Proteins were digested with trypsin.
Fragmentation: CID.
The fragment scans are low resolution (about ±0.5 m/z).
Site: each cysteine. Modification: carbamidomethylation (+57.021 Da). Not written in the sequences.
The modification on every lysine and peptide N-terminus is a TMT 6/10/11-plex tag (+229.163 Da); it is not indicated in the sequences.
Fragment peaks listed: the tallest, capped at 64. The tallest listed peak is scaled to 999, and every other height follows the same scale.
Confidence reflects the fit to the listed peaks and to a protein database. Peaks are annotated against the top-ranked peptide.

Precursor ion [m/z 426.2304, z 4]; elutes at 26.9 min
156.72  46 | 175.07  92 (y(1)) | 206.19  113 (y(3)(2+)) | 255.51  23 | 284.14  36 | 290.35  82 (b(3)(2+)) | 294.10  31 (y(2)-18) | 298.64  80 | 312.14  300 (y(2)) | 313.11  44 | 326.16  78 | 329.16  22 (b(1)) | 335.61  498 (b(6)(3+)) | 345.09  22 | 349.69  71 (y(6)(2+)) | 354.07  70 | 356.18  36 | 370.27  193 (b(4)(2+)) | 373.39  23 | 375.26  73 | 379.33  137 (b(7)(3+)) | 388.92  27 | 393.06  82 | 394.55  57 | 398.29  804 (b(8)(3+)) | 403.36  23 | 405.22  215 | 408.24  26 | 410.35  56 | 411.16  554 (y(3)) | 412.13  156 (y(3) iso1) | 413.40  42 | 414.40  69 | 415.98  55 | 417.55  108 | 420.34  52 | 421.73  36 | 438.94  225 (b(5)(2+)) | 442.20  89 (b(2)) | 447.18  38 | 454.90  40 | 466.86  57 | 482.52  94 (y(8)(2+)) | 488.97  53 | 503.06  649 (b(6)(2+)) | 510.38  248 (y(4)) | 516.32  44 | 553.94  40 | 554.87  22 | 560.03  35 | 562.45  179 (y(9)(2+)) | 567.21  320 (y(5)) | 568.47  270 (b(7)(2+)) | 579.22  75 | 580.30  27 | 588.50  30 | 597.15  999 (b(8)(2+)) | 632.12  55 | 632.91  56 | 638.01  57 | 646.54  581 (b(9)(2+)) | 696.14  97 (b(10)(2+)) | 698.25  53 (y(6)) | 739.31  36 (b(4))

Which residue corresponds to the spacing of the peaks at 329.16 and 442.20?
The step is 113.04; leucine or isoleucine (L/I) has residue mass 113.08 and matches it.

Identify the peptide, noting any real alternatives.
VLHCHQMGVVHR (firm, 99%)